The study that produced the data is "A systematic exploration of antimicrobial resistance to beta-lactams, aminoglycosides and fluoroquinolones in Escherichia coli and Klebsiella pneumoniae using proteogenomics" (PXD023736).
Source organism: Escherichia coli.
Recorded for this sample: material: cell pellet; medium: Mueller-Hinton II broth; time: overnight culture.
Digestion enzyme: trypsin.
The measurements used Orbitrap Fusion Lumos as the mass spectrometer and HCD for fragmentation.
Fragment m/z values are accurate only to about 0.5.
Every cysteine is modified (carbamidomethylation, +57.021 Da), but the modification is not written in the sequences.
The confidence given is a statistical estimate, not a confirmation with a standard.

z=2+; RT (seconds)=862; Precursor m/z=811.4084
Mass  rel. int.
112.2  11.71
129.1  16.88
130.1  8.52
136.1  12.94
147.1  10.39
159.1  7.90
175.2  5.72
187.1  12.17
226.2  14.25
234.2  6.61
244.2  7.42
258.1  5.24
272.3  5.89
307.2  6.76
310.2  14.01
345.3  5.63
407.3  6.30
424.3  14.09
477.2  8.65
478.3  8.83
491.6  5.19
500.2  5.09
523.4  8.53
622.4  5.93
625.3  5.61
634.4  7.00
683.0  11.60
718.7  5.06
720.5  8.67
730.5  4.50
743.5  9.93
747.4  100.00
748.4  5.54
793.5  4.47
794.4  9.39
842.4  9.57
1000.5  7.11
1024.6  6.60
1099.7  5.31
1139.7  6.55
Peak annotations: 129.1 y1-H2O; 424.3 y3; 310.2 y2; 136.1 imm Y; 187.1 b2; 683.0 y12 2+; 147.1 y1; 523.4 y4; 159.1 a2; 1000.5 b10; 634.4 y11 2+; 1024.6 y9; 1139.7 y10; 407.3 y3-NH3; 622.4 y5; 1099.7 b11; 258.1 b3; 718.7 y13 2+
Proposed peptide: GEAPKDSDTVVVNYK - 99%
Formula: C70H112N18O26; Monoisotopic mass: 1620.7995 Da; Error: +1.7 ppm; Bonds covered: 10 of 14; Protein match: FKBP-type peptidyl-prolyl cis-trans isomerase FkpA (fkpA, P65765); Organism: Escherichia coli; Observed mass: 1620.802 Da